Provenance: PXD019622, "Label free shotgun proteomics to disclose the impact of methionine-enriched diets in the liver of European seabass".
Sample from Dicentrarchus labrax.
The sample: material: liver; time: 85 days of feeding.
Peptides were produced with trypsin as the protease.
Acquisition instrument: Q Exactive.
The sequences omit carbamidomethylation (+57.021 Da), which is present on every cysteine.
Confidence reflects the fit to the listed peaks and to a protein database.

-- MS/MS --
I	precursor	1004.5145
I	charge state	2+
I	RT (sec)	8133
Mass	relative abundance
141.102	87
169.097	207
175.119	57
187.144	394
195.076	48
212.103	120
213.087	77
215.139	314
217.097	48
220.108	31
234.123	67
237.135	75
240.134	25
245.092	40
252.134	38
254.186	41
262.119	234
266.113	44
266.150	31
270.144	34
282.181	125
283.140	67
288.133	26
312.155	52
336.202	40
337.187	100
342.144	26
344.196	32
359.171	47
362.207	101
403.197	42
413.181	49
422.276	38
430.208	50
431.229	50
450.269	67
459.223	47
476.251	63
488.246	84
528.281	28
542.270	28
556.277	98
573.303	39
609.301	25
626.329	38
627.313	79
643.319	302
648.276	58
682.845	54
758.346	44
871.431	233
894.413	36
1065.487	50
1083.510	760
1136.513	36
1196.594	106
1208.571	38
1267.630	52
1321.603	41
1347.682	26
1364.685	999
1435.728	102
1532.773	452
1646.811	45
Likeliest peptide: TIFNPAPAIPDLDTGFYR (prob. 0.99)
Mods: none
Formula: C94H138N22O27
Calculated monoisotopic mass: 2007.0102 Da
Matched intensity: 84%
From protein: Ribokinase (RBKS, A0A8C4HRY1)
Organism: Dicentrarchus labrax
Measured neutral mass: 2007.014 Da
Stretches of unproven order: T1-I2, P10-D11, G15-Y17
Annotation:
141.102 → int. PA-CO
169.097 → int. PA
175.119 → y1
187.144 → a2
212.103 → int. NP
213.087 → int. PD
215.139 → b2
234.123 → int. FN-CO
240.134 → int. APA
262.119 → int. FN
266.150 → int. PAP
282.181 → int. PAI
283.140 → int. NPA
337.187 → int. PAPA
344.196 → b3-H2O
359.171 → int. FNP
362.207 → b3
430.208 → int. FNPA
450.269 → int. PAPAI
459.223 → b4-NH3
476.251 → b4
542.270 → y4
556.277 → b5-NH3
573.303 → b5
626.329 → b6-H2O
627.313 → b6-NH3
643.319 → y5
682.845 → y12 2+
758.346 → y6
871.431 → y7
1083.510 → y9
1196.594 → y10
1267.630 → y11
1347.682 → b13-H2O
1364.685 → y12
1435.728 → y13
1532.773 → y14
1646.811 → y15